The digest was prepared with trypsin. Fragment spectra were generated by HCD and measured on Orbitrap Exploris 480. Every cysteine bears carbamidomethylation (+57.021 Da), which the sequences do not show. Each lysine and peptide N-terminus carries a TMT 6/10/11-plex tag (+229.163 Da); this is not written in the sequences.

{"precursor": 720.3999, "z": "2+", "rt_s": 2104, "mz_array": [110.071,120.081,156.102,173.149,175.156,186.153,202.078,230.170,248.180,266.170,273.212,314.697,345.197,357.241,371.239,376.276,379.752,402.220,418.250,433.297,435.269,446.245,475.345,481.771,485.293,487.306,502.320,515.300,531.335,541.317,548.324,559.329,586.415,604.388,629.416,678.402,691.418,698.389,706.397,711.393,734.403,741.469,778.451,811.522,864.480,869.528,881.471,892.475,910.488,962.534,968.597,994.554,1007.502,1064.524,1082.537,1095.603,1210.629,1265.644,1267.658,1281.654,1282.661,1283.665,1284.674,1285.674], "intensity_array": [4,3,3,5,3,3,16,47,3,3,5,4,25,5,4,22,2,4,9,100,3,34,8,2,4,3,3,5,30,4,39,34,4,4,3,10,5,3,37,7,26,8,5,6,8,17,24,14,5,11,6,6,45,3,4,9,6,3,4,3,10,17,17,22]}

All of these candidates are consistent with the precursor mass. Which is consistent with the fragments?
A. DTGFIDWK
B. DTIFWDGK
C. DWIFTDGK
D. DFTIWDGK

The answer is B. The b and y ions that match come to 6 for A, 14 for B, 8 for C and 10 for D.

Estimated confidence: very high, 99%
Fragment annotation:
376.276: y1+
433.297: y2+
548.324: y3+
734.403: y4+
881.471: y5+
994.554: y6+
1095.603: y7+
345.197: b1+
446.245: b2+
559.329: b3+
706.397: b4+
892.475: b5+
1007.502: b6+
1064.524: b7+
541.317: b3-H2O+
418.250: a2+
531.335: a3+
678.402: a4+
864.480: a5+
711.393: p-H2O++
120.081: immonium F
230.170: intact tag